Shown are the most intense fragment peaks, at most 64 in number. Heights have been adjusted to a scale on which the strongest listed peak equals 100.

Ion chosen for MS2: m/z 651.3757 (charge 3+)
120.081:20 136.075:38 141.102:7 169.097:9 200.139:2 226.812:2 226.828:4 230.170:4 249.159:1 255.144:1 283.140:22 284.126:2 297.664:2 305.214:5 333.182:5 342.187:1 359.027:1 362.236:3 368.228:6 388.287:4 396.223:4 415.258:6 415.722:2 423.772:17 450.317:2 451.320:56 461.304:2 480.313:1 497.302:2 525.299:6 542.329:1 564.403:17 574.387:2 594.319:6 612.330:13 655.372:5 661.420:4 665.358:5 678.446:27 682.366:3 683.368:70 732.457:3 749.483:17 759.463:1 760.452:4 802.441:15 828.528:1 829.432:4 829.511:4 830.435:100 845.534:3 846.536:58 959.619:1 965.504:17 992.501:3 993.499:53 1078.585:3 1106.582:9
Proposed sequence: (+304.21)-GYSAFYIPANIK(+304.21), probability 0.99
PTMs: a TMTpro tag on the N-terminus and a TMTpro tag on K12; Backbone bonds with an ion: 11 of 11; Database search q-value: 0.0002; From protein: A rare lipoprotein A (rlpA, Q6MI39); Taxon: Bdellovibrio bacteriovorus; Order taken from the database: none
Explained peaks: 120.081 -> Imm-F, 136.075 -> Imm-Y, 141.102 -> internal PA-CO, 169.097 -> internal PA, 283.140 -> internal PAN, 305.214 -> cleaved tag, 362.236 -> b1, 396.223 -> internal IPAN, 415.258 -> y5-NH3(2+), 423.772 -> y5(2+), 451.320 -> y1, 480.313 -> y6(2+), 497.302 -> a2, 525.299 -> b2, 564.403 -> y2, 594.319 -> b3-H2O, 612.330 -> b3, 655.372 -> a4, 661.420 -> y3-NH3, 665.358 -> b4-H2O, 678.446 -> y3, 683.368 -> b4, 732.457 -> y4-NH3, 749.483 -> y4, 802.441 -> a5, 829.511 -> y5-NH3, 830.435 -> b5, 846.536 -> y5, 959.619 -> y6, 965.504 -> a6, 993.499 -> b6, 1078.585 -> a7, 1106.582 -> b7

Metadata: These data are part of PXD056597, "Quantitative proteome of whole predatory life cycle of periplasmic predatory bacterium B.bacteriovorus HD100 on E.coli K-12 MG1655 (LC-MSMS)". In terms of species, the sample is from Bdellovibrio bacteriovorus HD100. Sample conditions: strain: HD100 and K-12 MG1655; material: cell pellet; genotype: wild type; medium: Ca/HEPES buffer. Protease used: trypsin. Spectrometer: Orbitrap Fusion Lumos.